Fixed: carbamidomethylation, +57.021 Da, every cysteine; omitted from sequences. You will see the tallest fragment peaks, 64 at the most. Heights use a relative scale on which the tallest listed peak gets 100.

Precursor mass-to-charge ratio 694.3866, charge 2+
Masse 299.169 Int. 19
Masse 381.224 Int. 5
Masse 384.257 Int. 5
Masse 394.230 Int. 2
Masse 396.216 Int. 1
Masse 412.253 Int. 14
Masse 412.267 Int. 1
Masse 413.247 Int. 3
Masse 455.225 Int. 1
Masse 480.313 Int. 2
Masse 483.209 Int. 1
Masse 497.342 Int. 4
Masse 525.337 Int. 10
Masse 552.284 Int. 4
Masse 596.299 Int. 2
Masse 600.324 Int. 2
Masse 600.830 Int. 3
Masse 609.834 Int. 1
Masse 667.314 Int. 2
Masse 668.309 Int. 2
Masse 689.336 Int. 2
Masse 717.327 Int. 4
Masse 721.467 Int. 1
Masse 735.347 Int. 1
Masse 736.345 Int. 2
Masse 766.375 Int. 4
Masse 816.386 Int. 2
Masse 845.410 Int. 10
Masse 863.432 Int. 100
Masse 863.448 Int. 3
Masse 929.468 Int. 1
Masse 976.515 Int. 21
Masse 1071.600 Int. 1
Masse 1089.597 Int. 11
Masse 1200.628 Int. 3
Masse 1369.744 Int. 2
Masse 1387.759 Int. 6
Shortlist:
1) GLQILPVDGNPHK	0.99
Precursor error: -2.4 ppm
Matched intensity: 87%
Protein: Cilia- and flagella-associated protein 251 (Cfap251, E9Q743)
Explained peaks:
299.169	b3
381.224	y3
384.257	a4
412.253	b4
497.342	a5
525.337	b5
552.284	y5
600.324	y11-H2O++
600.830	y11-NH3++
667.314	y6
721.467	b7
766.375	y7
845.410	y8-H2O
863.432	y8
976.515	y9
1071.600	y10-H2O
1089.597	y10
1200.628	y11-NH3
1387.759	p

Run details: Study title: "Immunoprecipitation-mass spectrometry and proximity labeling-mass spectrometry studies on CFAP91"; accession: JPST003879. The sample was prepared from Mus musculus. Sample conditions: method: nanoLC-MS/MS, timsTOF Pro. Cleaved with trypsin.